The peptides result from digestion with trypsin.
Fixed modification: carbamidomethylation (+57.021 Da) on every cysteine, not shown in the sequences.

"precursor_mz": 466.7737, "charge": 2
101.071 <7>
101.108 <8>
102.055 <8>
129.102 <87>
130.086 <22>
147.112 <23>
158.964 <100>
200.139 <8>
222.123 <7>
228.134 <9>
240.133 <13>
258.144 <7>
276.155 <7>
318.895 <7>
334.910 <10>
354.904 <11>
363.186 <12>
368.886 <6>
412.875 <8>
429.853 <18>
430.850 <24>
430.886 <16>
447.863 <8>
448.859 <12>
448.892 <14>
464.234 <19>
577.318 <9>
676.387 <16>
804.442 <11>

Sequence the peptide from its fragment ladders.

The precursor sits at m/z 466.7737 with charge 2+, so the neutral mass is 931.533 Da.

Reading the y ions from the C-terminus, with water plus a proton (19.018) as the start:
y1 147.112: +128.094 = K
y2 276.155: +129.043 = E
y3 363.186: +87.031 = S
y4 464.234: +101.048 = T
y5 577.318: +113.084 = L/I
y6 676.387: +99.069 = V
y7 804.442: +128.055 = Q
The whole peptide (MH+) lies 128.10 above the last y ion, matching K

Matched to KQVLTSEK, 931.534 Da calc. The mass differences alone cannot distinguish L from I.

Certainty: secure
Explained peaks:
- immonium Q, 101.071
- a1, 101.108
- immonium E, 102.055
- y1-18, 129.102
- y1-17, 130.086
- y1, 147.112
- b2-17, 240.133
- y2-18, 258.144
- y2, 276.155
- y3, 363.186
- y4, 464.234
- y5, 577.318
- y6, 676.387
- y7, 804.442